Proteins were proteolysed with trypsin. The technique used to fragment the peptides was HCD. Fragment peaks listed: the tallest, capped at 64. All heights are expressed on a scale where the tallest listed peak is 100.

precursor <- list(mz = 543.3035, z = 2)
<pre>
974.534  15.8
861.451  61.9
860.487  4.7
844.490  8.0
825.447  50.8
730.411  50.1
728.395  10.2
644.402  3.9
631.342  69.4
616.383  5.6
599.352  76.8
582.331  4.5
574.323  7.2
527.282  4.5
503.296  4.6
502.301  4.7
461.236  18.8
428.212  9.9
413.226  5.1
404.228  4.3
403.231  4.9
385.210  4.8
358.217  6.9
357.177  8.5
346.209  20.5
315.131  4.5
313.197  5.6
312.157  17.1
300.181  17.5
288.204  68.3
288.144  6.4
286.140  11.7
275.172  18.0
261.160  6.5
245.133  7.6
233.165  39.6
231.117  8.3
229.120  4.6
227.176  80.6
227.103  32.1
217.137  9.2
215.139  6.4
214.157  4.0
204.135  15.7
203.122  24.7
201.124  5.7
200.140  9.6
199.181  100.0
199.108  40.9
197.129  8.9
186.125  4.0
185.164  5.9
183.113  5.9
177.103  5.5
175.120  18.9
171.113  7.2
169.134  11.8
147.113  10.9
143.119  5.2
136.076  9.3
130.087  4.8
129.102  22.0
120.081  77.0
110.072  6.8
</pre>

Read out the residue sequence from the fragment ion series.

The neutral mass of the precursor (m/z 543.3035, 2+) is 1084.592 Da.

y series (read from the C-terminus; start 19.018, water plus a proton):
y1 175.120: +156.102 = R
y2 288.204: +113.084 = L/I
y3 403.231: +115.027 = D
y4 502.301: +99.070 = V
y5 599.352: +97.051 = P
y6 728.395: +129.043 = E
y7 825.447: +97.052 = P
End of the y ladder to MH+: 260.15 = a gap that may be F + L/I (this step gives no order)

b ions: N-terminus first, starting mass one proton (1.007):
b2 261.160: +260.153 = a gap that may be F + L/I (this step gives no order)
b3 358.217: +97.057 = P

Combined: <gap 260.153>PEPVDLR. These steps give only the mass of each gap. Mass does not tell L from I, so L stands for either.

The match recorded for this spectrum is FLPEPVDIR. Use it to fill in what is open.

260.153: FL, 260.152 by calculation
The peptide's calculated mass is 1084.592 Da.

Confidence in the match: 0.95
What each peak is: 120.081 imm(F); 175.120 y1+; 233.165 a2+; 261.160 b2+; 288.204 y2+; 300.181 y5++; 312.157 internal PVD; 358.217 b3+; 403.231 y3+; 404.228 y7-H2O++; 413.226 y7++; 502.301 y4+; 582.331 y5-NH3+; 599.352 y5+; 728.395 y6+; 825.447 y7+